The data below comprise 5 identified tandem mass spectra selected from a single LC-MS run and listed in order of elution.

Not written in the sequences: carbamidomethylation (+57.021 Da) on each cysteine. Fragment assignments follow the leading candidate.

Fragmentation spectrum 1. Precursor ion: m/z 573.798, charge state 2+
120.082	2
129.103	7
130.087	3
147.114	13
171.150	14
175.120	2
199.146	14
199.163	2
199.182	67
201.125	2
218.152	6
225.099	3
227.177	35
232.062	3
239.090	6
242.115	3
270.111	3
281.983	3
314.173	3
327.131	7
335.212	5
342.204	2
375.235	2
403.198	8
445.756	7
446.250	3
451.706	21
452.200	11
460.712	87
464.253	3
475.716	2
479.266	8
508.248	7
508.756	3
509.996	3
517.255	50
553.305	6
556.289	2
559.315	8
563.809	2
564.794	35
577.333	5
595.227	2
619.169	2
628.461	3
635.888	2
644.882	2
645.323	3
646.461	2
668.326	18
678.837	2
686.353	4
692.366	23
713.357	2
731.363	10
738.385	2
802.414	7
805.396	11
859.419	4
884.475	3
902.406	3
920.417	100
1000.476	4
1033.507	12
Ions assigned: y1 +K 147.114, y2 +A 218.152, y5 +TSF 553.305, y6 +D 668.326, y7 +H 805.396, y7²⁺ 403.198, y8 +N(deam) 920.417, y8²⁺ 460.712, y9 +L 1033.507, y9²⁺ 517.255, b2 +IL 227.177, b3 +N(deam) 342.204, b4 +H 479.266, b9 1000.476, y1-H2O 129.103, y1-NH3 130.087, y2-NH3 201.125, y8-H2O 902.406, y8-H2O²⁺ 451.706, y8-NH3²⁺ 452.200, y9-H2O²⁺ 508.248, a2 199.182, parent-H2O²⁺ 564.794, imm(F) 120.082
Matches:
* ILN(deam)HDTSFAK, confident, 99%
Taxon: Homo sapiens | Observed mass: 1145.581 Da

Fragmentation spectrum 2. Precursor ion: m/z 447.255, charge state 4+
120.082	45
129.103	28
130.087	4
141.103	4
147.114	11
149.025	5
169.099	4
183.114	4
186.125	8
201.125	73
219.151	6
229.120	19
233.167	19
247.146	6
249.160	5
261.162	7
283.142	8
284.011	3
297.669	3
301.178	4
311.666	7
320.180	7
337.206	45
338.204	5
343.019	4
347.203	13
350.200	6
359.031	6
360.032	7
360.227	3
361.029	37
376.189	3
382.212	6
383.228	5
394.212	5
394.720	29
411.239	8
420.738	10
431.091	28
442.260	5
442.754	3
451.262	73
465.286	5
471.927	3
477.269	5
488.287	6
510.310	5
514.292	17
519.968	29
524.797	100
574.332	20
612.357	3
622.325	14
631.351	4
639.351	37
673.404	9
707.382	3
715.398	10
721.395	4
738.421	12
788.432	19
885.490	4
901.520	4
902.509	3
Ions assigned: y1 +K 147.114, y3 +NV 360.227, y4 +Q 488.287, y6 +GK 673.404, y6²⁺ 337.206, y7 +D 788.432, y7²⁺ 394.720, y8 +L 901.520, y8²⁺ 451.262, y8³⁺ 301.178, y9²⁺ +F 524.797, y9³⁺ 350.200, y10²⁺ +V 574.332, y10³⁺ 383.228, y11²⁺ +N 631.351, y13²⁺ +PA 715.398, y13³⁺ 477.269, y14³⁺ +K 519.968, b2 +DL 229.120, b6 639.351, b6²⁺ 320.180, b7 +V 738.421, b8 +F 885.490, y1-H2O 129.103, y1-NH3 130.087, y8-H2O²⁺ 442.260, b6-NH3 622.325, b6-NH3²⁺ 311.666, b7-NH3 721.395, a2 201.125, parent-H2O⁴⁺ 442.754, PA-CO internal 141.103, PA internal 169.099, GK internal 186.125, VF-CO internal 219.151, FL-CO internal 233.167, VF internal 247.146, FL internal 261.162, PAN internal 283.142, FLD internal 376.189, PANV internal 382.212, KPAN internal 411.239, imm(F) 120.082
Matches:
* DLKPANVFLDGKQNVK, confident, 99%
Taxon: Homo sapiens | Observed mass: 1784.991 Da

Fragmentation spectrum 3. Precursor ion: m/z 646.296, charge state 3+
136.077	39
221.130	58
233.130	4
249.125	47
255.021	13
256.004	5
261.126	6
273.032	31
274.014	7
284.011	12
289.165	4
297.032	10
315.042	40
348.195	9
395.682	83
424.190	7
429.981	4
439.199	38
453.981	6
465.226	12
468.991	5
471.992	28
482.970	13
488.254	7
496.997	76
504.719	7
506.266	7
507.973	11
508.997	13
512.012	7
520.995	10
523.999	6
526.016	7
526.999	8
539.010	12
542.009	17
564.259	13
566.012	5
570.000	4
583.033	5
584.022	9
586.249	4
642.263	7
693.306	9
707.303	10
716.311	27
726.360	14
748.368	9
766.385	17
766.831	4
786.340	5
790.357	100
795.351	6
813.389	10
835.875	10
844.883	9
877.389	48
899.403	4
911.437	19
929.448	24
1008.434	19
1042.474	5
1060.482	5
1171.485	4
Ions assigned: y2 +NR 289.165, y4 +QM(ox) 564.259, y5 +E 693.306, y6 +P 790.357, y6²⁺ 395.682, y7 +S 877.389, y7²⁺ 439.199, y8 +M 1008.434, y8²⁺ 504.719, y9 +Y 1171.485, y9²⁺ 586.249, y11²⁺ +PY 716.311, y12²⁺ +T 766.831, y13²⁺ +G 795.351, y14²⁺ +V 844.883, b2 +TF 249.125, b3 +V 348.195, b5 +GT 506.266, b7 +PY 766.385, b8 +Y 929.448, b9 +M 1060.482, y6-CH4SO 726.360, y7-CH4SO 813.389, y11-H2O²⁺ 707.303, y13-H2O²⁺ 786.340, y14-H2O²⁺ 835.875, b5-H2O 488.254, b7-H2O 748.368, b8-H2O 911.437, b9-H2O 1042.474, a2 221.130, PY-CO internal 233.130, PY internal 261.126, PYY internal 424.190, PYYMS internal 642.263, imm(Y) 136.077
Matches:
* TFVGTPYYMSPEQM(ox)NR, confident, 99%
Taxon: Homo sapiens | Observed mass: 1935.866 Da

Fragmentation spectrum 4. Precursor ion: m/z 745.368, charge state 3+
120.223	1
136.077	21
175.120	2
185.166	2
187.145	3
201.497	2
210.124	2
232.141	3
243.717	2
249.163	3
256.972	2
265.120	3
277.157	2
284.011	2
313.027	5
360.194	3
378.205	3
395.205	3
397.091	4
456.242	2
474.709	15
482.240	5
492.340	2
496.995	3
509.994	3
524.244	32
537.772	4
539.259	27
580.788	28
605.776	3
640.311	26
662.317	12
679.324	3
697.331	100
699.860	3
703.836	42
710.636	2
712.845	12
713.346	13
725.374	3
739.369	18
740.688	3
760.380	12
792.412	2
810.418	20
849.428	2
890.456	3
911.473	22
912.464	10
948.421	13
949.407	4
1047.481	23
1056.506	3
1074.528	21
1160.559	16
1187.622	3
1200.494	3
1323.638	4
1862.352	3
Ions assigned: y1 +R 175.120, y2 +G 232.141, y3 +Y 395.205, y4 +S 482.240, y5 +G 539.259, y6 +T 640.311, y7 +G 697.331, y8 +I 810.418, y9 +T 911.473, y9²⁺ 456.242, y10 +Y 1074.528, y10²⁺ 537.772, y11 +L 1187.622, b8 948.421, b8²⁺ 474.709, b9 +V 1047.481, b9²⁺ 524.244, b10 +L 1160.559, b10²⁺ 580.788, b11 +Y 1323.638, b11²⁺ 662.317, b12²⁺ +T 712.845, y7-H2O 679.324, y8-H2O 792.412, y10-H2O 1056.506, y13-NH3²⁺ 699.860, b12-H2O²⁺ 703.836, b13-H2O²⁺ 760.380, parent-H2O³⁺ 739.369, LY-CO internal 249.163, YT internal 265.120, LY internal 277.157, LYT-H2O internal 360.194, LYT internal 378.205, imm(Y) 136.077, b12²⁺+i 713.346
Matches:
* PSRAEDYEVLYTIGTGSYGR, confident, 99%
Taxon: Homo sapiens | Observed mass: 2233.082 Da

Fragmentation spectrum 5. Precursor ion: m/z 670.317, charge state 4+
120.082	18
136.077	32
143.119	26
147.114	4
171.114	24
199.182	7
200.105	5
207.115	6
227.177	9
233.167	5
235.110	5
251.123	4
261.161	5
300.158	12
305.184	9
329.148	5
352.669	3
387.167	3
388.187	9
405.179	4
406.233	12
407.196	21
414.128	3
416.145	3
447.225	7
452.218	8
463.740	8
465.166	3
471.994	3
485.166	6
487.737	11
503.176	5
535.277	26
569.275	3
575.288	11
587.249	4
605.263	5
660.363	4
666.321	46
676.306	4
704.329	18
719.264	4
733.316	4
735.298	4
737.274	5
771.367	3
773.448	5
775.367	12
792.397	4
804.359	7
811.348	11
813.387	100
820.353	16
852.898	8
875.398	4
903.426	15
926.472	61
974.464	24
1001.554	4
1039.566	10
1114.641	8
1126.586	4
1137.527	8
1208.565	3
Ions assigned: y1 +K 147.114, y3 +SA 305.184, y4 +T 406.233, y5 +E 535.277, y6 +M 666.321, y7 +F 813.387, y7²⁺ 407.196, y8 +L 926.472, y8²⁺ 463.740, y9 +L 1039.566, y10 +S 1126.586, y14²⁺ 771.367, y15²⁺ +Y 852.898, b2 +AV 171.114, b3 +E 300.158, b4 +F 447.225, b5 +Q 575.288, b6 +E 704.329, b7 +A 775.367, b8 +Q 903.426, b9 +A 974.464, b10 +Y 1137.527, b11 +A 1208.565, a2 143.119, LL-CO internal 199.182, AQ internal 200.105, AY-CO internal 207.115, LL internal 227.177, LF-CO internal 233.167, AY internal 235.110, LF internal 261.161, QEA internal 329.148, EFQ-H2O internal 387.167, EFQ internal 405.179, ADDN internal 416.145, YADD internal 465.166, imm(F) 120.082, imm(Y) 136.077
Matches:
* AVEFQEAQAYADDNSLLFMETSAK, confident, 99%
Taxon: Homo sapiens | Observed mass: 2677.239 Da

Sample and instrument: The sample analysed here came from Homo sapiens. The proteins were cleaved with trypsin. Dissociation method: HCD.